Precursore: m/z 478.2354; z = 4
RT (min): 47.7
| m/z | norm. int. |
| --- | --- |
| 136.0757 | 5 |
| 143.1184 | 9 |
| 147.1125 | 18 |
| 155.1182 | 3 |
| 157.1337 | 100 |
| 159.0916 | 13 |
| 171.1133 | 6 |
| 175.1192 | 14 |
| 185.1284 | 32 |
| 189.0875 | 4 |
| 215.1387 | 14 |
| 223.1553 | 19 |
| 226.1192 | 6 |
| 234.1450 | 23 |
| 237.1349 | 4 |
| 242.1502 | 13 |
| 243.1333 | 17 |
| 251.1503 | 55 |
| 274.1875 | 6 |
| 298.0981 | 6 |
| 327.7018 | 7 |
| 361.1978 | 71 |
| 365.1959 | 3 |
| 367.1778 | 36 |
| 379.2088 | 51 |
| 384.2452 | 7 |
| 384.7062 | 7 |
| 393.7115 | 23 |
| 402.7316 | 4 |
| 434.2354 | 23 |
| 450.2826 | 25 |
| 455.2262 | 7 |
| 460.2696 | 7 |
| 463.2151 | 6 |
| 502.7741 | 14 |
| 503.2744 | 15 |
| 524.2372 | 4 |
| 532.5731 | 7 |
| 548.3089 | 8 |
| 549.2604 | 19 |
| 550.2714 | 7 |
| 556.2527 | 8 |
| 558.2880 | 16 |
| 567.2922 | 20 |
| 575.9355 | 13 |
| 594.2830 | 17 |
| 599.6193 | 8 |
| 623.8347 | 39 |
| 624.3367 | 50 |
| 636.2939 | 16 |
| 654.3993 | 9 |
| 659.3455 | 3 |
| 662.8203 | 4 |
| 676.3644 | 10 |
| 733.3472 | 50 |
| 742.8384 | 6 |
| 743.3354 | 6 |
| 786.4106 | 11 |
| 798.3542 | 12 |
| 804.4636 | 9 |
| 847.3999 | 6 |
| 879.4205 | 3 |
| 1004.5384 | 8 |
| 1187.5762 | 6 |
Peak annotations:
y(1) +R	175.12
y(4) +TSA	434.24
y(5) +D	549.26
y(6) +S	636.29
y(7) +P	733.35
y(7)(2+)	367.18
y(8) +N	847.40
y(11) +PDK	1187.58
y(11)(2+)	594.28
y(12)(2+) +H	662.82
y(13)(2+) +C[+57.0215]	742.84
y(15)(3+) +LQ	575.94
y(16)(3+) +A	599.62
b(2) +IA	185.13
y(14)-NH3(2+)	798.35
a(2)	157.13
int. PDKN	455.23
y(13)(2+) isotope	743.34
Possible identities:
- IALQC[+57.0215]HPDKNPSDTSAR 99%
PTMs: carbamidomethylation on C5; Molecular formula: C78H128N26O28S; Mass error: +0.7 ppm; Intensity explained: 36%; Bond coverage: 11 of 16; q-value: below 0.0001; Observed mass: 1908.912 Da

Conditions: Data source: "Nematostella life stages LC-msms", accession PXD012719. The sample originates from Nematostella vectensis. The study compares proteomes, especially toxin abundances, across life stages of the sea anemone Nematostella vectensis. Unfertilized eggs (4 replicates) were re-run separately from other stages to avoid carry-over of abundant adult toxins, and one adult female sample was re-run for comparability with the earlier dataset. The peptides come from proteins digested with trypsin. Which instrument and fragmentation? Q Exactive and HCD.